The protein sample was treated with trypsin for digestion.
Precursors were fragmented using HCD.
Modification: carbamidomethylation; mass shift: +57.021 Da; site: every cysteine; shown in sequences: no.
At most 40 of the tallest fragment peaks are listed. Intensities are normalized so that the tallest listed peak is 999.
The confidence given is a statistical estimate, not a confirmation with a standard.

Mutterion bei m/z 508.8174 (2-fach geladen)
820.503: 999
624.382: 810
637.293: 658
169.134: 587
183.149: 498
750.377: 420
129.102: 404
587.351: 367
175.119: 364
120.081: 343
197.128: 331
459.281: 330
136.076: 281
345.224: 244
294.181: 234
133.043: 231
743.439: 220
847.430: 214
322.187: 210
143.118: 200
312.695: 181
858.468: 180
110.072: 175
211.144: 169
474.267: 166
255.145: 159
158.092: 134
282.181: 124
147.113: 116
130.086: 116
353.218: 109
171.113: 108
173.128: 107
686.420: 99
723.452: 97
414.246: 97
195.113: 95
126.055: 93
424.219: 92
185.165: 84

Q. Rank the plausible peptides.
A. VPPVPLAAPR
Est. probability: 0.99

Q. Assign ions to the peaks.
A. 158.092 = y1-17 | 169.134 = a2 | 175.119 = y1 | 183.149 = int PL-28 | 195.113 = int PP | 197.128 = b2 | 211.144 = int PL | 255.145 = y2-17 | 282.181 = int PLA | 294.181 = b3 | 312.695 = y6^2 | 353.218 = int PLAA | 414.246 = y4 | 459.281 = y9^2 | 624.382 = y6 | 723.452 = y7 | 820.503 = y8

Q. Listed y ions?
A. y1, y4, y6, y7, y8 and y9.

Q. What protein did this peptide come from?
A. Tyrosine-protein kinase receptor Tie-1 (TIE1, P35590), residues 445 to 454.

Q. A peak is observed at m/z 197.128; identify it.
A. m/z 197.128 is assigned as b2, that is, the first 2 residues (VP), charge 1+.

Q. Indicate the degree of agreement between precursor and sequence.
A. Against the calculated m/z of 508.8162, the error is +2.4 ppm.